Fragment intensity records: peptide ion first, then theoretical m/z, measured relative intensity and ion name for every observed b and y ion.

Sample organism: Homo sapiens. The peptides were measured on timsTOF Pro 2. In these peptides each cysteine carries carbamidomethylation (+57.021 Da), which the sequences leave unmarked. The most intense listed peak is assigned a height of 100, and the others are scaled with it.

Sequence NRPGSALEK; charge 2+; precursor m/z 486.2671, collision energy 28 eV
825.421(100) <b(8)+>
701.383(46) <y(7)+>
696.379(96) <b(7)+>
583.295(79) <b(6)+>
512.258(49) <b(5)+>
271.151(62) <b(2)+>

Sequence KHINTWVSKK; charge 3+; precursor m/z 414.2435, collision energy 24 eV
975.562(12) <y(8)+>
862.478(12) <y(7)+>
748.435(30) <y(6)+>
647.388(67) <y(5)+>
594.336(67) <b(5)+>
556.814(52) <y(9)++>
493.288(32) <b(4)+>
483.761(30) <b(8)++>
461.308(68) <y(4)+>
390.711(93) <b(6)++>
379.245(12) <b(3)+>
362.240(85) <y(3)+>
324.197(30) <y(5)++>
275.208(12) <y(2)+>
266.161(100) <b(2)+>

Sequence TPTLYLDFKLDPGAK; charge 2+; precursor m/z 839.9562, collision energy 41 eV
1577.857(2) <y(14)+>
1480.805(5) <y(13)+>
1379.757(6) <y(12)+>
1307.688(15) <b(11)+>
1266.673(9) <y(11)+>
1192.661(3) <b(10)+>
1103.609(15) <y(10)+>
1079.577(12) <b(9)+>
990.525(20) <y(9)+>
951.482(2) <b(8)+>
875.499(9) <y(8)+>
804.414(11) <b(7)+>
728.430(9) <y(7)+>
689.387(5) <b(6)+>
600.335(13) <y(6)+>
576.303(18) <b(5)+>
487.251(15) <y(5)+>
413.239(41) <b(4)+>
372.224(100) <y(4)+>
300.155(9) <b(3)+>
275.171(6) <y(3)+>

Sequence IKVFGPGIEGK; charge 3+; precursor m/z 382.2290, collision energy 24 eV
699.419(12) <b(7)+>
657.357(35) <y(7)+>
600.335(100) <y(6)+>
545.345(14) <b(5)+>
516.298(14) <y(10)++>
503.282(49) <y(5)+>

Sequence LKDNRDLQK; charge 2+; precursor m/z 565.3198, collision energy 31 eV
1016.548(27) <y(8)+>
983.527(9) <b(8)+>
888.453(41) <y(7)+>
855.468(10) <b(7)+>
773.426(100) <y(6)+>
742.384(54) <b(6)+>
627.357(19) <b(5)+>
388.255(59) <y(3)+>